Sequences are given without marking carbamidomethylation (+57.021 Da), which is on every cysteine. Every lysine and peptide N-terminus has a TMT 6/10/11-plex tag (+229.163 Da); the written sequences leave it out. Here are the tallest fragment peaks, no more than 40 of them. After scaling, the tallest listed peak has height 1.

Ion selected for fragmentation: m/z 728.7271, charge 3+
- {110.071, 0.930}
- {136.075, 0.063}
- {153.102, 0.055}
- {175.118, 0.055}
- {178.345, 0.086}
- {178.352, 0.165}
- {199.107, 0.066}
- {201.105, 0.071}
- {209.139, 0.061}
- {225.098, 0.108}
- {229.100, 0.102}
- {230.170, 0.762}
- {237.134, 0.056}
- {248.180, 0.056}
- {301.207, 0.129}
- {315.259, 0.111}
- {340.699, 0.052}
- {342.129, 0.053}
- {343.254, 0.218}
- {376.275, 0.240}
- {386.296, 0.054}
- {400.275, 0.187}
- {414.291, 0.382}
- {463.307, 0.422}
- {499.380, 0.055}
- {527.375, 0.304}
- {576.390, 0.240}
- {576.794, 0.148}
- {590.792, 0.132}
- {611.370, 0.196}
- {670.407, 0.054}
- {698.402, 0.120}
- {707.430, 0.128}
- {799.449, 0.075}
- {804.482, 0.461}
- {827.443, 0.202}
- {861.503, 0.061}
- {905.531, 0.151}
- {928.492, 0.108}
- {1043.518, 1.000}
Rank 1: LGPNSETDHVTPMISK
ID confidence: 0.99
Mods: only the fixed ones | Precursor error: -3.1 ppm | Backbone bonds with an ion: 14 of 15 | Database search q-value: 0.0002
Peak annotations:
110.071 → imm(H)
199.107 → internal TP
201.105 → internal PM-CO
209.139 → internal HV-CO
229.100 → internal PM
230.170 → tag ion
237.134 → internal HV
315.259 → a1
343.254 → b1
376.275 → y1
400.275 → b2
463.307 → y2
576.390 → y3
590.792 → b9 2+
611.370 → b4
670.407 → a5
698.402 → b5
707.430 → y4
799.449 → a6
804.482 → y5
827.443 → b6
905.531 → y6
928.492 → b7
1043.518 → b8

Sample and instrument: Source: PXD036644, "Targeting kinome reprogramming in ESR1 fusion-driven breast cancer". Species listed for the study: Homo sapiens and Mus musculus. Experimental condition: material: patient-derived xenograft tumor; clinical group: ER-positive breast cancer; fraction: 04. The digesting enzyme was trypsin. Acquired on LTQ Orbitrap with HCD.